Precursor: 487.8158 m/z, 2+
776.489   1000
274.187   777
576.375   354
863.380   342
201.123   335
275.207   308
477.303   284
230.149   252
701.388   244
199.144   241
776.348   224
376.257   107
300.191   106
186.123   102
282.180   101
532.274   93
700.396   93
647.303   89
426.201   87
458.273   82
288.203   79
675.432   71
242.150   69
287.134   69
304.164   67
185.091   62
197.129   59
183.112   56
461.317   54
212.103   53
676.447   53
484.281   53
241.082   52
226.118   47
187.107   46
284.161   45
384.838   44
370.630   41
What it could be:
#1 VVTVVTTKK: 0.99
Elemental formula: C44H83N11O13 | Calculated monoisotopic mass: 973.6172 Da | Precursor mass error: -0.1 ppm | Matched intensity: 52% | Backbone bonds with an ion: 6 of 8 | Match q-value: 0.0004 | Protein match: Probable ATP-dependent RNA helicase DDX46 (DDX46, Q7L014) | Species: Homo sapiens | Observed mass: 973.617 Da
Fragment ions: y7+ = 776.489 | y5+ = 576.375 | internal-VT = 201.123 | y2+ = 275.207 | y4+ = 477.303 | y4-H2O++ = 230.149 | b2+ = 199.144 | y3+ = 376.257 | b3+ = 300.191 | b3-H2O+ = 282.180 | y6+ = 675.432 | internal-VT-H2O = 183.112

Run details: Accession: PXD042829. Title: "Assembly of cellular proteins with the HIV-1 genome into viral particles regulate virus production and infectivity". The sample was obtained from Homo sapiens. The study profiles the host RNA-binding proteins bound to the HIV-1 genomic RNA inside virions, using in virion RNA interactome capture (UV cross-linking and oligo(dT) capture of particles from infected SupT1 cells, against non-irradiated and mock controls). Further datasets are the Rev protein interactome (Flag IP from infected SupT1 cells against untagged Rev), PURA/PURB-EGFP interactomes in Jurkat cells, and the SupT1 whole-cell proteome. The sample: strain: SupT1; material: Flag immunoprecipitate from cell lysate. Digestion: trypsin. Spectra from Q Exactive. These are deconvoluted peaks, so an ion of higher charge, the precursor included, can appear at its 1+ m/z.